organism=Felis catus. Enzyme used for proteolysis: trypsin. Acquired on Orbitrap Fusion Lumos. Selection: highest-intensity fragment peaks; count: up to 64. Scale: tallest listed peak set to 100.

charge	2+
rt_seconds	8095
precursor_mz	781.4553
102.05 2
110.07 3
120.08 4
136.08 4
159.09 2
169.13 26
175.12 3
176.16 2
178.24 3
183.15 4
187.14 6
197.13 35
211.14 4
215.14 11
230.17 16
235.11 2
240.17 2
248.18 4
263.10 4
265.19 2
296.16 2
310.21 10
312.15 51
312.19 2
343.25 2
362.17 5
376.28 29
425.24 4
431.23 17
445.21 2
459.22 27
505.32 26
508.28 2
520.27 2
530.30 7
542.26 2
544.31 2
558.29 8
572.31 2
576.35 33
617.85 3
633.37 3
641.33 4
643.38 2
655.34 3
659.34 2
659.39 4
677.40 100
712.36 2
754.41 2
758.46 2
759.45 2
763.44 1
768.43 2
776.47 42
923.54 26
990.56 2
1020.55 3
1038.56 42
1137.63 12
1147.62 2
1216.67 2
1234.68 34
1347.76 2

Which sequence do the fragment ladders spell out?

With a charge of 2+, the precursor at m/z 781.4553 amounts to 1560.896 Da as a neutral molecule.

y series, C-terminal residue first, counted from water plus a proton (19.018):
y1 376.28: +357.26 = K(+229.16)
y2 505.32: +129.04 = E
y3 576.35: +71.03 = A
y4 677.40: +101.05 = T
y5 776.47: +99.07 = V
y6 923.54: +147.07 = F
y7 1038.56: +115.02 = D
y8 1137.63: +99.07 = V
y9 1234.68: +97.05 = P
y10 1347.76: +113.08 = L/I
Mass difference, last y ion to MH+: 214.14 = possibly L/I + T (order not shown)

These steps get as far as [gap 214.14]LPVDFVTAEK[+229.1629], leaving the gaps open. L = Leu or Ile.

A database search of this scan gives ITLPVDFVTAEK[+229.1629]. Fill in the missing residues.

Gap 214.14 -> IT (214.132)
Total: 1560.897 Da calculated, 1560.896 Da from the precursor.

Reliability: secure, 99%
Ions assigned: y1 (376.28), y2 (505.32), y3 (576.35), y4 (677.40), y5 (776.47), y6 (923.54), y7 (1038.56), y8 (1137.63), y9 (1234.68), y9 2+ (617.85), y10 (1347.76), b2 (215.14), y4-H2O (659.39), y5-H2O (758.46), y5-NH3 (759.45), y7-H2O (1020.55), y9-H2O (1216.67), b2-H2O (197.13), b3-H2O (310.21), b7-H2O (768.43), a2 (187.14), int. LP-CO (183.15), int. LP (211.14), int. DF-CO (235.11), int. DF (263.10), int. PVD (312.15), int. TLP (312.19), int. VDF (362.17), int. LPVD (425.24), int. PVDF (459.22), int. PVDFV (558.29), int. PVDFVT (659.34), imm E (102.05), imm F (120.08), intact tag (230.17)